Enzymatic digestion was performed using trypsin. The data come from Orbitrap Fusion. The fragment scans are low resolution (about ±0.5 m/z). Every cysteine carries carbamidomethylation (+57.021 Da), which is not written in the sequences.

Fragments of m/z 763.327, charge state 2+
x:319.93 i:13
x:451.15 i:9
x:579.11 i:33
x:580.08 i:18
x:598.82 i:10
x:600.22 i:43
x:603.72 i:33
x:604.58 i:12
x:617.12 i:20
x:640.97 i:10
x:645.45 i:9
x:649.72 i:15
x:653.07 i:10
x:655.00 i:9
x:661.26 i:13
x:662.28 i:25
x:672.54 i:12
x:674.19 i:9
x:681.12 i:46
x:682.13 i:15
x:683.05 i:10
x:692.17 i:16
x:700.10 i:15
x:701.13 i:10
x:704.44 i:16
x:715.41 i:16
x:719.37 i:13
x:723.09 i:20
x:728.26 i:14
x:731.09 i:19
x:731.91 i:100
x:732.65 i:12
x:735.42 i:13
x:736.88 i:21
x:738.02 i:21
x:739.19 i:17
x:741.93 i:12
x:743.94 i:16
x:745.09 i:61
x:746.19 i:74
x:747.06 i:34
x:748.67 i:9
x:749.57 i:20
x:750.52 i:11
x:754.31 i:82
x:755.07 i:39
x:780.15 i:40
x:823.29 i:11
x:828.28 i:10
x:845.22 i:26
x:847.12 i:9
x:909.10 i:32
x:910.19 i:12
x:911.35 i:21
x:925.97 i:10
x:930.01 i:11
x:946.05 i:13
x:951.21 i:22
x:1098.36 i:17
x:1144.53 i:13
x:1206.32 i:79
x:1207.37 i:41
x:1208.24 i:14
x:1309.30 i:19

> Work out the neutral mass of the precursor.
1524.639 Da, found by subtracting 1.00728 from the m/z and multiplying the difference by 2.

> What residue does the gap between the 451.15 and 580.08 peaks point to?
The peaks are 128.93 apart, matching glutamate (E) with residue mass 129.04.

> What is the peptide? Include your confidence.
M(+15.99)GDPSLEVTEEM(+15.99)R
Match confidence: confident, 99%
Other candidates: none

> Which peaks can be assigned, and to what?
451.15	y3 +EM(+15.99)R
580.08	y4 +E
681.12	y5 +T
780.15	y6 +V
909.10	y7 +E
1206.32	y10 +PSL
603.72	y10++
661.26	y11++ +D
319.93	b3 +M(+15.99)GD
617.12	b6 +PSL
746.19	b7 +E
845.22	b8 +V
754.31	prec-H2O++
682.13	y5 isotope
747.06	b7 isotope
910.19	y7 isotope
1207.37	y10 isotope

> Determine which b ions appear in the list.
b3, b6, b7 and b8.